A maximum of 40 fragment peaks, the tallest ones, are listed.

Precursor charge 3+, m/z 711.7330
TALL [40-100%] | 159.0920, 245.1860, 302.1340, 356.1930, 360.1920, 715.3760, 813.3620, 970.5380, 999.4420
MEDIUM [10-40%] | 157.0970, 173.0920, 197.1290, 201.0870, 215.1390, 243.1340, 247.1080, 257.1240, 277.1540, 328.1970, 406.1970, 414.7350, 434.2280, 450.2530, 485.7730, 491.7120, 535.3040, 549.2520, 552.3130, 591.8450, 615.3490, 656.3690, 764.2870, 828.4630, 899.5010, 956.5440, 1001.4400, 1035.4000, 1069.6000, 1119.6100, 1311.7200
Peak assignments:
mz,ion
245.1860,y2
157.0970,b2
356.1930,b5
552.3130,b7
715.3760,b8
828.4630,b9
899.5010,b10
970.5380,b11
1069.6000,b12
1311.7200,b14
328.1970,a5
257.1240,int(GAGA)
302.1340,int(TAE)
360.1920,int(PVY)
406.1970,int(LEY)
615.3490,int(PVYLAA)
Best hit: VGAGAPVYLAAVLEYLTAEIL (99%)
Molecular formula: C101H161N21O29 | Share of listed intensity explained: 43% | Bonds covered: 10 of 20 | Observed mass: 2132.177 Da

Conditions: Source organism: Mus musculus. Recorded for this sample: material: brain. Digestion: trypsin. Mass spectrometer: Q Exactive.